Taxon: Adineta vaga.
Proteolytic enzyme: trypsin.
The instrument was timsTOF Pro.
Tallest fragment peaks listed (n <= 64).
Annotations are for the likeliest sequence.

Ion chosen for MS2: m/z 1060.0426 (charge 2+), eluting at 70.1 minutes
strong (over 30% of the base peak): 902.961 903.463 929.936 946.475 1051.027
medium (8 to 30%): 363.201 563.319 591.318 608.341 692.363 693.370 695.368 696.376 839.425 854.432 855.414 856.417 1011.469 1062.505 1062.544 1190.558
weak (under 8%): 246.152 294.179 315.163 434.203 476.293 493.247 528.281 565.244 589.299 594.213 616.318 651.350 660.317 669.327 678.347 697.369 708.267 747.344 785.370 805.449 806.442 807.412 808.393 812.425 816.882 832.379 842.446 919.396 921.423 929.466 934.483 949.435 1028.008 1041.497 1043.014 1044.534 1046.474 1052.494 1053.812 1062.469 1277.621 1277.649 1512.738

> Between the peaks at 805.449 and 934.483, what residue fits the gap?
Gap: 129.034 | Match: glutamate (E) | Residue mass: 129.043

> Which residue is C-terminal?
Arginine, R.

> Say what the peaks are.
294.179: int PPV; 315.163: b3; 528.281: int PPVSF; 591.318: b6-NH3; 608.341: b6; 678.347: b7-NH3; 692.363: y6; 695.368: b7; 805.449: y7; 842.446: b8; 854.432: y15++; 902.961: y16++; 903.463: y16++ isotope; 929.466: b9; 934.483: y8; 946.475: y17++; 1044.534: y9-H2O; 1051.027: prec-H2O++; 1062.544: y9; 1277.621: y11

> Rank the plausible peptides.
QVSPPVSFSQQELDSLTTR (prob. 0.99)